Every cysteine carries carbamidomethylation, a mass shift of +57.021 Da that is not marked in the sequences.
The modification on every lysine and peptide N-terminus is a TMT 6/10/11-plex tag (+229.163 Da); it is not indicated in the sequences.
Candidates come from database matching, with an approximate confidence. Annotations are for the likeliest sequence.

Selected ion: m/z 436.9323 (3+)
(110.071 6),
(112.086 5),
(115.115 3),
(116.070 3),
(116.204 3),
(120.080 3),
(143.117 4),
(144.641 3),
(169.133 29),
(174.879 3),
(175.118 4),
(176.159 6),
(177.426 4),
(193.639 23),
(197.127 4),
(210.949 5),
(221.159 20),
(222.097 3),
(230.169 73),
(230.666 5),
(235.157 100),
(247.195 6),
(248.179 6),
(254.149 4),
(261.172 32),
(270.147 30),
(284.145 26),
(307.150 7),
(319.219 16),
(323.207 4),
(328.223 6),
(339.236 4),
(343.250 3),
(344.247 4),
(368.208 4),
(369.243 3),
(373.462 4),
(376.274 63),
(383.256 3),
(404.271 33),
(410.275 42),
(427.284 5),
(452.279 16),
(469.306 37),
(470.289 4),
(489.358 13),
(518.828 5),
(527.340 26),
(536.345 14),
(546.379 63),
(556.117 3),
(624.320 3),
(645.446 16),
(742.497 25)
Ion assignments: 376.274 = y1 +K, 489.358 = y2 +L, 546.379 = y3 +G, 645.446 = y4 +V, 742.497 = y5 +P, 193.639 = b1++ +R, 284.145 = b2++ +T[Phospho], 469.306 = b2-H3PO4, 235.157 = b2-H3PO4++, 404.271 = parent-H3PO4+++, 169.133 = int PV-CO, 197.127 = int PV, 254.149 = int PVG, 112.086 = Imm-R-NH3, 230.169 = cleaved tag
Peptide call: RT[Phospho]PVGLK, 99%
Mods: phosphorylation on T2
Molecular formula: C50[13C]8H104N13[15N]2O16P
Monoisotopic mass: 1307.7732 Da
Error: +1.4 ppm
Bond coverage: 6 of 6
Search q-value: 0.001
Protein's organism: Chlamydomonas reinhardtii
Measured neutral mass: 1307.775 Da
Residues the ladder does not order: none

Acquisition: Species sampled: Chlamydomonas reinhardtii. Conditions of this sample: method: TMT 6-plex, Q Exactive Plus. Proteins were subjected to digestion with trypsin. Fragmentation mode: HCD.